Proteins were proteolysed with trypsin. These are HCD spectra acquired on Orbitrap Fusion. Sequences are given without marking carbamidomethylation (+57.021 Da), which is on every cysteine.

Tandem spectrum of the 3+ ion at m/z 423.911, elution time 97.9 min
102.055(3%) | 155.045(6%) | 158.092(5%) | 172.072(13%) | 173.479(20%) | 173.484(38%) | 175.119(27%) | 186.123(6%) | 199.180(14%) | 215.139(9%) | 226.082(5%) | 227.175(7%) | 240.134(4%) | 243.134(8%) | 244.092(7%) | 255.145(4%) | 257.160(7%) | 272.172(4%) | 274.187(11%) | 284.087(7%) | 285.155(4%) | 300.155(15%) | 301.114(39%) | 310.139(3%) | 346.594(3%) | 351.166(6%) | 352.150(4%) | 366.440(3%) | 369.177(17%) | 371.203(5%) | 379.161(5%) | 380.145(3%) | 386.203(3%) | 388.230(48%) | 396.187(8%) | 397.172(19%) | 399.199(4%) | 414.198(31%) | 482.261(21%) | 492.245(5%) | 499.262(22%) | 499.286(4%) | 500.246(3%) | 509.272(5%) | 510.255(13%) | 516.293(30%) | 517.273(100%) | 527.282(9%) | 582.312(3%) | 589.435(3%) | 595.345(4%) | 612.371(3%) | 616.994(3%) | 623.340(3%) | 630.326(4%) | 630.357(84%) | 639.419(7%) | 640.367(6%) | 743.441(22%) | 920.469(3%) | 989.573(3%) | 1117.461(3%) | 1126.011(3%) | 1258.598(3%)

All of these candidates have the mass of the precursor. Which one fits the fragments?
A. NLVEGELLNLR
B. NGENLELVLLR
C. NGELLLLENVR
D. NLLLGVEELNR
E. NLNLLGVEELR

Chosen: C (NGELLLLENVR). The counts of b and y ions that match are 1 for A, 3 for B, 11 for C, 1 for D and 1 for E.

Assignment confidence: secure
Ion assignments: 175.12 y_1 | 274.19 y_2 | 388.23 y_3 | 517.27 y_4 | 630.36 y_5 | 743.44 y_6 | 172.07 b_2 | 301.11 b_3 | 414.20 b_4 | 527.28 b_5 | 640.37 b_6 | 158.09 y_1-NH3 | 257.16 y_2-NH3 | 371.20 y_3-NH3 | 499.26 y_4-H2O | 500.25 y_4-NH3 | 155.05 b_2-NH3 | 284.09 b_3-NH3 | 396.19 b_4-H2O | 397.17 b_4-NH3 | 509.27 b_5-H2O | 510.26 b_5-NH3 | 623.34 b_6-NH3 | 386.20 a_4 | 499.29 a_5 | 612.37 a_6 | 199.18 int LL-CO | 215.14 int EL-CO | 226.08 int EN-H2O | 227.18 int LL | 243.13 int EL | 244.09 int EN | 300.16 int GEL | 102.06 E immonium